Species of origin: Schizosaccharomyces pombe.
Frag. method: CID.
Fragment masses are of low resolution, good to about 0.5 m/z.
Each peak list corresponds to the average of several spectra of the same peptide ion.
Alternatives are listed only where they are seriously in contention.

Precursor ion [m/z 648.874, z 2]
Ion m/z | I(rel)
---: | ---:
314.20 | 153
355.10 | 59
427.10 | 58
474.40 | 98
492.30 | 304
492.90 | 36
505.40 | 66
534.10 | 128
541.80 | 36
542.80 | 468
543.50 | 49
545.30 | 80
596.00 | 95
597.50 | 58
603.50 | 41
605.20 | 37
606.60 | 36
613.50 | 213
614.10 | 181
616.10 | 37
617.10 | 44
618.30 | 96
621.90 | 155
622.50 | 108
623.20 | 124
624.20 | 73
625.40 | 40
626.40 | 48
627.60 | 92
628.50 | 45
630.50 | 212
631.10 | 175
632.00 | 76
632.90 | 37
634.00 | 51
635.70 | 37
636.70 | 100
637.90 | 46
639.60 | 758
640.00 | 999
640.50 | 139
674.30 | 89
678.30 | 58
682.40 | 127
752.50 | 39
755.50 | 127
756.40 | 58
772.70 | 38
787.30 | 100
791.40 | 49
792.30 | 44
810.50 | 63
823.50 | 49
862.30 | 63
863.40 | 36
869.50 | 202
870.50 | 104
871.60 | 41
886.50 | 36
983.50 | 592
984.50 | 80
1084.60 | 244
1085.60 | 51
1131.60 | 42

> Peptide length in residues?
Length: 12 residues.

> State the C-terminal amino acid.
K, lysine.

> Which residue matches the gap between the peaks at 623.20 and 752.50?
The gap comes to 129.30. The residue that fits is glutamate (E), residue mass 129.04.

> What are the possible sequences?
VITPVIEAPTEK (confidence 0.99)

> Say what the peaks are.
y4 474.40; y5 545.30; y6 674.30; y7 787.30; y8 886.50; y9 983.50; y10 1084.60; y10++ 542.80; b3 314.20; b6 623.20; b7 752.50; b8 823.50; y8-NH3 869.50; b5-H2O or y9++ 492.30; p-H2O++ 640.00; y8-NH3 iso1 870.50; y9 iso1 984.50; y10 iso1 1085.60

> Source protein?
5'-3' exoribonuclease 2 (dhp1, P40848), residues 17 to 28.

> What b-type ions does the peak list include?
b3, b6, b7 and b8.